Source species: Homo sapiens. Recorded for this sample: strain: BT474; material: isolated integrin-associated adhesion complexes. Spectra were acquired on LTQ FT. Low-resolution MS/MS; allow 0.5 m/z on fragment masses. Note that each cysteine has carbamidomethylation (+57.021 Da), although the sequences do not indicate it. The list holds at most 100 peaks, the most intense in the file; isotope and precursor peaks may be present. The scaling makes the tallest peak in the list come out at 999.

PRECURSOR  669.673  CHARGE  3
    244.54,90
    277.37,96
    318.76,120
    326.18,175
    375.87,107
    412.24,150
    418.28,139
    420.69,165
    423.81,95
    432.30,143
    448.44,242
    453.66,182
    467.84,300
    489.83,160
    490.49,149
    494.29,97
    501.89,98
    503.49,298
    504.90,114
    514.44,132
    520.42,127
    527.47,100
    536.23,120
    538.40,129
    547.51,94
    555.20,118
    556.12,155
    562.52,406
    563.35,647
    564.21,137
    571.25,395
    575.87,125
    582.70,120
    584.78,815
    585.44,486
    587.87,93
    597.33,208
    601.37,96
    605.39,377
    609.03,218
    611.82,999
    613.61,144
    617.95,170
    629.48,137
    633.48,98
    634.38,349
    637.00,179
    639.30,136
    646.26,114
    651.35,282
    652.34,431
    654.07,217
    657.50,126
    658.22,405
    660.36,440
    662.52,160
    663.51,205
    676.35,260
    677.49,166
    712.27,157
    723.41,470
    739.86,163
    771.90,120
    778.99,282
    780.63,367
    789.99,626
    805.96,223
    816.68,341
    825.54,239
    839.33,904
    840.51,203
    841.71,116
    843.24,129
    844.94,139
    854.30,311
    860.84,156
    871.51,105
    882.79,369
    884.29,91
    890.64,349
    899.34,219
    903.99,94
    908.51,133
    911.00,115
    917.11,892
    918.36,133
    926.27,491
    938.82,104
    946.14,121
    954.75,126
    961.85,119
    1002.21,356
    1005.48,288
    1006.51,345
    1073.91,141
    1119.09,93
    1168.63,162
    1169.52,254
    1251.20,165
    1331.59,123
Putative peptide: PLDSIHSLAAYYIDCIR
Probability correct: 0.99
Chemical formula: C90H139N23O27S; Calculated mass: 2005.9931 Da; Share of listed intensity explained: 27%; Backbone bonds with an ion: 10 of 16; Protein's organism: Homo sapiens
Assignments: {"839.33": "y6", "917.11": "b16(2+)", "584.78": "b11(2+)", "563.35": "y4", "780.63": "b14(2+)", "1002.21": "y7", "467.84": "b9(2+)", "503.49": "b10(2+)", "1005.48": "b10", "676.35": "y5", "840.51": "y6+i", "326.18": "b3", "1168.63": "b11", "432.30": "b8(2+)", "564.21": "y4+i", "629.48": "y10(2+)", "1331.59": "b12", "375.87": "b7(2+)", "501.89": "y7(2+)"}